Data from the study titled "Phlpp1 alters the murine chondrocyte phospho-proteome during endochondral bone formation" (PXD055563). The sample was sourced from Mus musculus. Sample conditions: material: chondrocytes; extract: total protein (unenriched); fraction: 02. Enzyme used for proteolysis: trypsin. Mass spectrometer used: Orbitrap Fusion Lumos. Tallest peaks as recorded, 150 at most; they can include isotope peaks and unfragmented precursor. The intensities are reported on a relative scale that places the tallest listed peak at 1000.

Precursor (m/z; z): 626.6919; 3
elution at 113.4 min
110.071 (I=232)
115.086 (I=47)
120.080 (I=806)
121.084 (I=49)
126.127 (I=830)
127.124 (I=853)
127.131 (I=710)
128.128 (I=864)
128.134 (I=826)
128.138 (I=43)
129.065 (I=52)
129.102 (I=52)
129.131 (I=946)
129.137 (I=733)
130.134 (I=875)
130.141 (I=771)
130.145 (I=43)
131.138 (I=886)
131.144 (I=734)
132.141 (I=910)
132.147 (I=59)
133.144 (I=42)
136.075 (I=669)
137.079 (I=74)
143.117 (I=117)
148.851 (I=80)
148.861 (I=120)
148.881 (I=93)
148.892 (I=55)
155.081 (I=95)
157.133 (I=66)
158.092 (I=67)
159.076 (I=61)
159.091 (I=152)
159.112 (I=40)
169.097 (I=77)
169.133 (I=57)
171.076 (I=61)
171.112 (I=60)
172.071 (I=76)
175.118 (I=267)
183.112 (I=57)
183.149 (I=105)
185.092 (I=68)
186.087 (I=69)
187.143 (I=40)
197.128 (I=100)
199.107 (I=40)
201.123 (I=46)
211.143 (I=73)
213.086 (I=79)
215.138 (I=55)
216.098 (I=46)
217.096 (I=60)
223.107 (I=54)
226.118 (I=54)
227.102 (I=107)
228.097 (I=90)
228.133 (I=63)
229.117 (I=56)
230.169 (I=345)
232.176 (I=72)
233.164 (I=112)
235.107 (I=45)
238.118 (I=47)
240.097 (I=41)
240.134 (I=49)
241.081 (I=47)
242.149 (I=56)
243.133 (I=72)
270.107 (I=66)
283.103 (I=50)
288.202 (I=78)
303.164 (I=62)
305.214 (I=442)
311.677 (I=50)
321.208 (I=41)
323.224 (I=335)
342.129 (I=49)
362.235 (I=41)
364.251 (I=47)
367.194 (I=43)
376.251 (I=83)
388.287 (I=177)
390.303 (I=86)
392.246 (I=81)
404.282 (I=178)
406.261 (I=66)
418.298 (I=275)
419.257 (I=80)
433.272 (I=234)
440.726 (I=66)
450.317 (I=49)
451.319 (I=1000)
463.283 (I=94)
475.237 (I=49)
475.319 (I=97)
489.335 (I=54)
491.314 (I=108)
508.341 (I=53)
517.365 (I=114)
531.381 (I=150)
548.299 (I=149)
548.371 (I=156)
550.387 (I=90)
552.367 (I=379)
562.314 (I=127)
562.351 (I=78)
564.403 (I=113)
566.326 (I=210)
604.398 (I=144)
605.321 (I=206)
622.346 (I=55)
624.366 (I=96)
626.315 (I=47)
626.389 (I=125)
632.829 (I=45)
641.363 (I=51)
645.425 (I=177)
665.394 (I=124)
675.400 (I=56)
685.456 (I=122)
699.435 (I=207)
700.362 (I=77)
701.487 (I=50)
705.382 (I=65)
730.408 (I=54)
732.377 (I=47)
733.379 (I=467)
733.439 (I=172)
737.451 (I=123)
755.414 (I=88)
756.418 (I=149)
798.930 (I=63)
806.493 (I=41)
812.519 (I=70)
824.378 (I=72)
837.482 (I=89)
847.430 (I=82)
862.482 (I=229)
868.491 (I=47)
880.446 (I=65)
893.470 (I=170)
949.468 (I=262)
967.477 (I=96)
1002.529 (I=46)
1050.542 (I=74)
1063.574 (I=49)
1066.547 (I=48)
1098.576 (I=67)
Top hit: [TMTpro]-QDGQFSVLFTK[TMTpro], 99%
Modifications: a TMTpro tag on the N-terminus and a TMTpro tag on K11; Monoisotopic mass: 1877.0544 Da; Precursor error: -0.3 ppm; Share of listed intensity explained: 57%; Bonds covered: 10 of 10; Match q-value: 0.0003; Protein match: Alpha-2-HS-glycoprotein (AHSG, P12763); Position in protein: 121-131; Protein's organism: Bos taurus; Order not fixed by the main ion series: none
Explained peaks: 120.080 -> immonium F | 121.084 -> immonium F+i | 126.127 -> tag reporter | 127.124 -> tag reporter | 127.131 -> tag reporter | 128.128 -> tag reporter | 128.134 -> tag reporter | 128.138 -> tag reporter | 129.131 -> tag reporter | 129.137 -> tag reporter | 130.134 -> tag reporter | 130.141 -> tag reporter | 130.145 -> tag reporter | 131.138 -> tag reporter | 131.144 -> tag reporter | 132.141 -> tag reporter | 132.147 -> tag reporter | 133.144 -> tag reporter | 305.214 -> whole tag | 433.272 -> b1 | 451.319 -> y1 | 548.299 -> b2 | 552.367 -> y2 | 605.321 -> b3 | 699.435 -> y3 | 705.382 -> a4 | 733.379 -> b4 | 812.519 -> y4 | 880.446 -> b5 | 949.468 -> b6-H2O | 967.477 -> b6 | 1066.547 -> b7